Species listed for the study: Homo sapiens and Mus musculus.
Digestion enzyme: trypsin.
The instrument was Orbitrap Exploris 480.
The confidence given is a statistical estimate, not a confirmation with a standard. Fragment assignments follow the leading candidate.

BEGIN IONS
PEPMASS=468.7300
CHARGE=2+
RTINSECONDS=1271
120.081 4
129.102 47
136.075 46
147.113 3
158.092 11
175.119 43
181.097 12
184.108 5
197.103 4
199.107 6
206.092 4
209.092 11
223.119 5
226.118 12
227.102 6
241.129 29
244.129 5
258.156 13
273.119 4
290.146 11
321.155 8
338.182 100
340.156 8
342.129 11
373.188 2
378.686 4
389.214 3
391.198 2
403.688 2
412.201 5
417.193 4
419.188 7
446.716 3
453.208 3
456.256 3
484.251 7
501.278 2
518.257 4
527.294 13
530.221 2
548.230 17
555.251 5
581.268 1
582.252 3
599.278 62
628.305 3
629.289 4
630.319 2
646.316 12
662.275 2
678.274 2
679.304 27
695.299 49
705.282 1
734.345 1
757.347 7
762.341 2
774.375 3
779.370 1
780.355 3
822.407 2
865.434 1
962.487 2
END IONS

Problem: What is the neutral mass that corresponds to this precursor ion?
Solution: 935.445 Da, the result of (m/z minus 1.00728) times 2.

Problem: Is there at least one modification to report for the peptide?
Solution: No reportable modification.

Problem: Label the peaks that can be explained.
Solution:
* 175.119 = y1+ +R
* 338.182 = y2+ +Y
* 453.208 = y3+ +D
* 582.252 = y4+ +E
* 679.304 = y5+ +P
* 340.156 = y5++
* 258.156 = b2+ +TR
* 484.251 = b4+ +PE
* 599.278 = b5+ +D
* 762.341 = b6+ +Y
* 158.092 = y1-NH3+
* 321.155 = y2-NH3+
* 662.275 = y5-NH3+
* 241.129 = b2-NH3+
* 581.268 = b5-H2O+
* 456.256 = a4+
* 734.345 = a6+
* 199.107 = int. PE-CO
* 209.092 = int. PE-H2O
* 227.102 = int. PE
* 342.129 = int. PED
* 136.075 = Y immonium

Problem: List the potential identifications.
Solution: TRPEDYR, very strong
Apparently also in the isolation window: DKFEEDR/2 at m/z 469.71, with b2+ 244.129, y2+ 290.146, b3+ 391.198, y3+ 419.188, y4+ 548.230, y5+ 695.299